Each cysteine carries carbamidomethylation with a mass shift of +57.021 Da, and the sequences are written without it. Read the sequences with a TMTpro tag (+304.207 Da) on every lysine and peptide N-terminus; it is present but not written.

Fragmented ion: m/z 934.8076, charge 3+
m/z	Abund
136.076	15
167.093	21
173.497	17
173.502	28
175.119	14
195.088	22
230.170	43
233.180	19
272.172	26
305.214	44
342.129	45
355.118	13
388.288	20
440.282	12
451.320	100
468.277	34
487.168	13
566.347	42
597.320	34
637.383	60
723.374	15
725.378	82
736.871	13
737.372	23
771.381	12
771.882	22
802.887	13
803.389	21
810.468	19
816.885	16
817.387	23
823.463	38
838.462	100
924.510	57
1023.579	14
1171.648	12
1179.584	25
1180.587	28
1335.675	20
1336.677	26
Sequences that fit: {"YEQLPEDVGHCFVTWADK": "confident, 99%"}
Mods: only the fixed ones
Matched intensity: 77%
Backbone bonds with an ion: 14 of 17
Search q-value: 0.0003
Precursor neutral mass: 2801.401 Da
Residues the ladder does not order: P5-D7, V8-G9
Annotated peaks:
- Imm-Y, 136.076
- int(GH-CO), 167.093
- int(GH), 195.088
- cleaved tag, 305.214
- int(PED), 342.129
- int(GHC), 355.118
- a1, 440.282
- y1, 451.320
- b1, 468.277
- y2, 566.347
- b2, 597.320
- y3, 637.383
- b3, 725.378
- b10 2+, 736.871
- b10 2+ isotope, 737.372
- a4, 810.468
- b11 2+, 816.885
- b11 2+ isotope, 817.387
- y4, 823.463
- b4, 838.462
- y5, 924.510
- y6, 1023.579
- b7, 1179.584
- b7 isotope, 1180.587
- b9, 1335.675
- b9 isotope, 1336.677

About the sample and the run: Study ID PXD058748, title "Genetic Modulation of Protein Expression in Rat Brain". The sample was sourced from Rattus norvegicus. Recorded for this sample: material: whole brain. The protein sample was treated with trypsin for digestion. Fragmentation by HCD; spectra measured on Orbitrap Fusion.